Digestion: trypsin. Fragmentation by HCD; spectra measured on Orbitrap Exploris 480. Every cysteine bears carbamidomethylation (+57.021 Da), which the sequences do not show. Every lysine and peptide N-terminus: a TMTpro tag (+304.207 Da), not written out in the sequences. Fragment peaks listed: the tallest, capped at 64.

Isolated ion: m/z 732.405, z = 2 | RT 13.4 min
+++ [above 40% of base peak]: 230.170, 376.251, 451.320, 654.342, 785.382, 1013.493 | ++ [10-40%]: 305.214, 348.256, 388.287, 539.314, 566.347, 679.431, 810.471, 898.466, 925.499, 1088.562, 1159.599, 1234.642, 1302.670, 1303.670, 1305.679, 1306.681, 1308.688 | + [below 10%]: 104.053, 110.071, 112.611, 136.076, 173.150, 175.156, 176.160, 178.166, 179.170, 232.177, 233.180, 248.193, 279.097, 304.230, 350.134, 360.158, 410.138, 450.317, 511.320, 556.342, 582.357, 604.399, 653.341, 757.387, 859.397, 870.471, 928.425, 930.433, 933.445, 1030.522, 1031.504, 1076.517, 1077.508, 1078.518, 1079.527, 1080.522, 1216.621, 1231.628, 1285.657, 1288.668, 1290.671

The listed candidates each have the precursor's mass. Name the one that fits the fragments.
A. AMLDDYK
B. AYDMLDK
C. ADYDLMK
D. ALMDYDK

B. Totals of matched b and y ions: 4 for A, 12 for B, 7 for C and 6 for D.

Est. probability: 0.99
Assignments:
104.053: imm(M)
136.076: imm(Y)
279.097: internal-YD
305.214: intact tag
348.256: a(1)
360.158: internal-DML
376.251: b(1)
410.138: internal-YDM
451.320: y(1)
511.320: a(2)
539.314: b(2)
566.347: y(2)
654.342: b(3)
679.431: y(3)
757.387: a(4)
785.382: b(4)
810.471: y(4)
870.471: a(5)
898.466: b(5)
925.499: y(5)
1013.493: b(6)
1088.562: y(6)